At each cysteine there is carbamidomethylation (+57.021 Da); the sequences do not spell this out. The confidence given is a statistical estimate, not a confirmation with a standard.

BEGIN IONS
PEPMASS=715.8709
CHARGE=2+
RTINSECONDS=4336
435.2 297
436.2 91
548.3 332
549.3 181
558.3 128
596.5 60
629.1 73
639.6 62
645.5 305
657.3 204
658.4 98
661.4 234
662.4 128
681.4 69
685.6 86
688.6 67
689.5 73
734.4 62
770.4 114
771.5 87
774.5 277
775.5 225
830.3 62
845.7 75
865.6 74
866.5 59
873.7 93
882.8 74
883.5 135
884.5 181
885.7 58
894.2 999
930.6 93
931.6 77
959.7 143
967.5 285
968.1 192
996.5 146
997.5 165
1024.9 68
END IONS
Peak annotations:
- y3+, 435.2
- y3+ isotope, 436.2
- y4+, 548.3
- b6+, 558.3
- b7+, 657.3
- b7+ isotope, 658.4
- y5+, 661.4
- y5+ isotope, 662.4
- b8+, 770.4
- y6+, 774.5
- b9-H2O+, 865.6
- y7+, 873.7
- b9+, 883.5
- y8+, 930.6
- b10+, 996.5
Plausible peptides: {"[Formyl]-EAASNGVLLLMER": "80%", "EAAS[Formyl]NGVLLLMER": "5%"}
Same sequence; the site is what is uncertain.
Precursor neutral mass: 1429.727 Da

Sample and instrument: Organisms in this study: Mus musculus and Rattus norvegicus. Recorded for this sample: material: brain membrane fraction; treatment: affinity purification with anti-NRX1-3; method: Orbitrap Elite, CID top10. The digesting enzyme was trypsin. Fragmentation type: CID. Fragment tolerance: 0.5 m/z.